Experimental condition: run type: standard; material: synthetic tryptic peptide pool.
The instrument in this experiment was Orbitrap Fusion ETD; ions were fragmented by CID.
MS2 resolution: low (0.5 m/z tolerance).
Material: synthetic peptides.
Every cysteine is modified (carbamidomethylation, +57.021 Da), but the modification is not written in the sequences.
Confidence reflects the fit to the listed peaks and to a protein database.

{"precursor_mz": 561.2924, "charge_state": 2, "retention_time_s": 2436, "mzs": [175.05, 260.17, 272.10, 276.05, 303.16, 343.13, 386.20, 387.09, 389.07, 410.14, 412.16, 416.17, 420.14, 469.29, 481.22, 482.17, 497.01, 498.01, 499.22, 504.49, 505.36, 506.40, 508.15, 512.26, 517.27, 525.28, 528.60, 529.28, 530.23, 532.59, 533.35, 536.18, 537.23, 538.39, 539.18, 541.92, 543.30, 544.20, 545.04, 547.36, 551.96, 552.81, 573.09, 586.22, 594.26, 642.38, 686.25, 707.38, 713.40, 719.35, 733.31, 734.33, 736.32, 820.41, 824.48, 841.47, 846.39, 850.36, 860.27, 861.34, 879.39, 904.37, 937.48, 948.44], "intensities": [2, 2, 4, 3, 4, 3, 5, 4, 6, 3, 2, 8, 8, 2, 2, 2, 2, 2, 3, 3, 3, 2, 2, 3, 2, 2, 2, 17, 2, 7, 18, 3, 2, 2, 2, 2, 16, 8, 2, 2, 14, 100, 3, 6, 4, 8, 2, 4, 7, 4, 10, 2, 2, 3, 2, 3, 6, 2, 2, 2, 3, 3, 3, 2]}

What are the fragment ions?
175.05: y1 +R, 272.10: y2 +P, 386.20: y3 +N, 499.22: y4 +L, 586.22: y5 +S, 733.31: y6 +F, 846.39: y7 +L, 276.05: b2 +M[+15.9949]Q, 389.07: b3 +L, 536.18: b4 +F, 736.32: b6 +SL, 850.36: b7 +N, 481.22: y4-H2O, 719.35: b6-NH3, 551.96: prec-H2O 2+, 734.33: y6 iso1

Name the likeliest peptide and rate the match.
M[+15.9949]QLFSLNPR (high, 99%)

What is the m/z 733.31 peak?
mz=733.31; ion=y6; description=the last 6 residues (FSLNPR), charge 1+